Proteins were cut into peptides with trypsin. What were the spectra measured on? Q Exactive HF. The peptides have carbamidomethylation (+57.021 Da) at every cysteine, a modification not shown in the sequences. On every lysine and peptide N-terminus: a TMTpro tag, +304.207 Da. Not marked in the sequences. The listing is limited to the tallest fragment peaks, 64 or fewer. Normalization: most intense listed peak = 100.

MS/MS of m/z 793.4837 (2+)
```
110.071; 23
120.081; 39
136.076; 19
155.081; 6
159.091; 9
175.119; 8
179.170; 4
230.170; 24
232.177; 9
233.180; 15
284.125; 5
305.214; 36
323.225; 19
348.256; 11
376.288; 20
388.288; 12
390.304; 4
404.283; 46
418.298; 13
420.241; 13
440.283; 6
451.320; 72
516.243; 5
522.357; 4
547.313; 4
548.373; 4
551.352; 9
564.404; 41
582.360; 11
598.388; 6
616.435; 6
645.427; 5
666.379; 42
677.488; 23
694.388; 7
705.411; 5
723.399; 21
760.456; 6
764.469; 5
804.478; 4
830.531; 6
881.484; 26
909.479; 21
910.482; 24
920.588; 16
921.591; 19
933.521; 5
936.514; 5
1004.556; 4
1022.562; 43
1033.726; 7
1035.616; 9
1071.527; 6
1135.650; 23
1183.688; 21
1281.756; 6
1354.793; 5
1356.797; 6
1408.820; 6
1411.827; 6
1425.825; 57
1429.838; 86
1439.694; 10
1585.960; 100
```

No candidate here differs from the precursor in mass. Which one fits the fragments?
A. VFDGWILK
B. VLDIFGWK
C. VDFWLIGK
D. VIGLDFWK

VFDGWILK, choice A.

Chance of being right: 99%
Assignments: y1 451.320, y2 564.404, y3 677.488, y5 920.588, y6 1035.616, b1 404.283, b2 551.352, b3 666.379, b4 723.399, b5 909.479, b6 1022.562, b7 1135.650, b6-H2O 1004.556, a1 376.288, a5 881.484, p 1585.960, immonium F 120.081, immonium W 159.091, whole tag 305.214, b5 isotope 910.482